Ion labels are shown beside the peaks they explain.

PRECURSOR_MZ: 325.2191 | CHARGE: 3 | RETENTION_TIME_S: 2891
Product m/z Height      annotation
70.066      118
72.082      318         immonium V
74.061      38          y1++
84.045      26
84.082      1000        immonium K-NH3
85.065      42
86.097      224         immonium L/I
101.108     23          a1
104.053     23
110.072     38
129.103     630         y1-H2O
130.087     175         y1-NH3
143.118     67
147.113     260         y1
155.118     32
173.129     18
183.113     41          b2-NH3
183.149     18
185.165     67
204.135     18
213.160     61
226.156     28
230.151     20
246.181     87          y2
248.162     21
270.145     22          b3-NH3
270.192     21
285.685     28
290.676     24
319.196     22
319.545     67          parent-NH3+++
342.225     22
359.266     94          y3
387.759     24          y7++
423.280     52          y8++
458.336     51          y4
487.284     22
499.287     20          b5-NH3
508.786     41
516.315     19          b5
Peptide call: KASTKVLVK
Match confidence: almost certain, 99%
Calculated mass: 972.6332 Da | Intensity explained: 80% | Protein: Protocadherin Fat 1 (FAT1, Q14517) | Precursor neutral mass: 972.635 Da | Order not shown by the fragments: S3-K5

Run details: The sample under study is from Homo sapiens. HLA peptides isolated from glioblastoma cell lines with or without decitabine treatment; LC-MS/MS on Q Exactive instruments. Conditions of this sample: material: glioblastoma cell line cells. Which fragmentation method? HCD.